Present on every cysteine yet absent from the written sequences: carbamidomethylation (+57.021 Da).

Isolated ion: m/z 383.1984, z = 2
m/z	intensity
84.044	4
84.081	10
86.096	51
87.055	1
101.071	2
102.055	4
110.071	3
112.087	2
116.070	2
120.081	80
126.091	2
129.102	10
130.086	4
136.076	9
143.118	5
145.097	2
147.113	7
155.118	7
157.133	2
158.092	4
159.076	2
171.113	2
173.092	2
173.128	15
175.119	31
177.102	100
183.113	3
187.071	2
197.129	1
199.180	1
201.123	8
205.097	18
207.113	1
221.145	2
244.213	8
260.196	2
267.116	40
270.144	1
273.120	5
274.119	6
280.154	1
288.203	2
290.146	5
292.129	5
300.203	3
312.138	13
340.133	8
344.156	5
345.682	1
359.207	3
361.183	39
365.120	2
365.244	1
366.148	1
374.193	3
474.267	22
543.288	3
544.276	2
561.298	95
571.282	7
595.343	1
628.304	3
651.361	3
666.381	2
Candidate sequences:
#1 GFSLADR 0.99
Modified residues: none
Precursor error: +0.7 ppm
Matched intensity: 73%
Source protein: DH domain-containing protein (EHI_158230, C4M2E2)
Position in protein: 312-318
Organism: Entamoeba histolytica
Measured neutral mass: 764.382 Da
Fragment assignments:
86.10  imm. L/I
112.09  imm. R-NH3
120.08  imm. F
158.09  y1-NH3
159.08  int AD-CO
173.13  int SL-CO
175.12  y1
177.10  a2
183.11  int SL-H2O
187.07  int AD
201.12  int SL
205.10  b2
273.12  y2-NH3
274.12  b3-H2O
290.15  y2
292.13  b3
344.16  y3-NH3
345.68  y6-H2O++
361.18  y3
374.19  precursor-H2O++
474.27  y4
543.29  y5-H2O
544.28  y5-NH3
561.30  y5

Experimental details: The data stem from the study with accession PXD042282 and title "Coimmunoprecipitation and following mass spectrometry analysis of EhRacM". The sample is from Entamoeba histolytica HM-1:IMSS. Recorded for this sample: strain: HM-1:IMSS; material: trophozoites; genotype: HA-EhRacM overexpression; treatment: DSP crosslinking; medium: BIS medium; extract: anti-HA co-immunoprecipitation eluate. The peptides result from digestion with trypsin. Instrument for these spectra: Orbitrap Fusion Lumos.